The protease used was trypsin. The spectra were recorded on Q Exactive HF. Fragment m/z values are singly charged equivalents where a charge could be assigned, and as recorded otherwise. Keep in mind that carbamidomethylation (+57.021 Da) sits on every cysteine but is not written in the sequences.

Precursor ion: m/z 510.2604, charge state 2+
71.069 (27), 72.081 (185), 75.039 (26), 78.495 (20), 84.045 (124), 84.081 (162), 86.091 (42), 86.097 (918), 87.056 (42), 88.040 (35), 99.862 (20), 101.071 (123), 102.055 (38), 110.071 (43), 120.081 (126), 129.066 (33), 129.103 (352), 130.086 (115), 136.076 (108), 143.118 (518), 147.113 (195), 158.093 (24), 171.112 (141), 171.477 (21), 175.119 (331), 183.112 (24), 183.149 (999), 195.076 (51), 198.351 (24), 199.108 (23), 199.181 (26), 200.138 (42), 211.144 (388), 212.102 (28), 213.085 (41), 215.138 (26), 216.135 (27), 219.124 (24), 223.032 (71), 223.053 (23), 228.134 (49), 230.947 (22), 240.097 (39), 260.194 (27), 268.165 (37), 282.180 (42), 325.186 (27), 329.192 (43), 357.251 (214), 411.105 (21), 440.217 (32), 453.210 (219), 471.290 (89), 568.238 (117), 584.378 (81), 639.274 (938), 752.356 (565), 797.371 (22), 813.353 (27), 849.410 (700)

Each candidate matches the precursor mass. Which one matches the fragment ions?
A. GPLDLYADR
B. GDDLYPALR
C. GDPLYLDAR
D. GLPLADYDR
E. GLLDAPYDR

It is D, GLPLADYDR.

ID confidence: secure, 99%
Peak assignments:
mz,ion
183.15,LP-CO internal
639.27,y5
86.10,immonium L/I
849.41,y7
752.36,y6
143.12,a2
211.14,LP internal
175.12,y1
453.21,y3
171.11,b2
568.24,y4
136.08,immonium Y
282.18,PLA internal
268.17,b3
88.04,immonium D
158.09,y1-NH3